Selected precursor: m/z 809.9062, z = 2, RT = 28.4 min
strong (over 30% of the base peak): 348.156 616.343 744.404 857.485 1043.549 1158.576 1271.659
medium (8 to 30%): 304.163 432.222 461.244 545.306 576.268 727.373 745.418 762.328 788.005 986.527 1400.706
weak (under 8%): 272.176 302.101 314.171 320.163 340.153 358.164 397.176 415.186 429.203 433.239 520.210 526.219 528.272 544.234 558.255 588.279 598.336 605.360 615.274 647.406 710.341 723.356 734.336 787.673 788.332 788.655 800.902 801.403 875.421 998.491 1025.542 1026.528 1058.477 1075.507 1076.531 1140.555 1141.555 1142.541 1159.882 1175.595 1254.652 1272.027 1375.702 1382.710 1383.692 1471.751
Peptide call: FAELDGEIQALQER
Confidence: firm
Mods: none | Theoretical neutral mass: 1617.7999 Da | Precursor mass error: -1.2 ppm | Bonds covered: 12 of 13 | Protein match: Adventurous-gliding motility protein Z (aglZ, Q1D823) | Precursor neutral mass: 1617.798 Da
Labelled peaks:
m/z 1158.576: y10
m/z 1043.549: y9
m/z 348.156: b3
m/z 744.404: y6
m/z 857.485: y7
m/z 1271.659: y11
m/z 616.343: y5
m/z 432.222: y3
m/z 1400.706: y12
m/z 545.306: y4
m/z 986.527: y8
m/z 762.328: b7
m/z 304.163: y2
m/z 727.373: y6-NH3
m/z 576.268: b5
m/z 461.244: b4
m/z 598.336: y5-H2O
m/z 302.101: internal DGE
m/z 340.153: internal ELD-H2O
m/z 358.164: internal ELD
m/z 415.186: internal ELDG
m/z 615.274: b6-H2O
m/z 801.403: precursor-NH3²⁺
m/z 429.203: internal AELD
m/z 1141.555: y10-NH3
m/z 314.171: internal AEL
m/z 320.163: a3
m/z 1026.528: y9-NH3
m/z 1471.751: y13
m/z 800.902: precursor-H2O²⁺
m/z 1383.692: y12-NH3
m/z 558.255: b5-H2O
m/z 875.421: b8
m/z 734.336: a7
m/z 1025.542: y9-H2O

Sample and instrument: The sample under study is from Myxococcus xanthus DK 1622. The protease here was trypsin. Spectra were recorded on Orbitrap Exploris 480 using HCD fragmentation.